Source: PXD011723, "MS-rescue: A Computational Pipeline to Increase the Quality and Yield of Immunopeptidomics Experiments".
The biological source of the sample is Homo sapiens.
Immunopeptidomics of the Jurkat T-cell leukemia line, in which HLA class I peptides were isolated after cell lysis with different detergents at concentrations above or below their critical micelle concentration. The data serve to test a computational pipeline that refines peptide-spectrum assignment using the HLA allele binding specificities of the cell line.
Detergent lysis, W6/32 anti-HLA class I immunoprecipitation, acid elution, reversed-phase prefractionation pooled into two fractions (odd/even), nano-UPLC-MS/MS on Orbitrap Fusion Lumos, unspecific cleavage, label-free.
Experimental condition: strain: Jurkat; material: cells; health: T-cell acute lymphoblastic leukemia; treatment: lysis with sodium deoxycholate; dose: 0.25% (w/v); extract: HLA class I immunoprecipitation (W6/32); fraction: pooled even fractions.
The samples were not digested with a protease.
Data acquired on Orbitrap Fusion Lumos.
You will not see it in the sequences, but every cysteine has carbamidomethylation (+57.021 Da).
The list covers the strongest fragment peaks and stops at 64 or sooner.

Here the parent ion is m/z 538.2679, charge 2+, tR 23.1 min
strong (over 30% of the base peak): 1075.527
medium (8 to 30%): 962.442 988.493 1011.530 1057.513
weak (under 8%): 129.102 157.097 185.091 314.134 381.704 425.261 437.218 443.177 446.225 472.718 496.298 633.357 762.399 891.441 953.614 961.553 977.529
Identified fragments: a2 (157.097), b2 (185.091), b3 (314.134), y6 2+ (381.704), y3 (425.261), y7-H2O 2+ (437.218), b4 (443.177), y7 2+ (446.225), b8 2+ (472.718), y4 (496.298), y5 (633.357), y6 (762.399), y7 (891.441), y8 (988.493), precursor (1075.527)
Leading candidate: SPEEHAHRL (99%)
Formula: C45H70N16O15
Matched intensity: 77%
Bonds covered: 7 of 8
From protein: Cathepsin W (CTSW, P56202)
Protein's organism: Homo sapiens
Order not shown by the fragments: H7-R8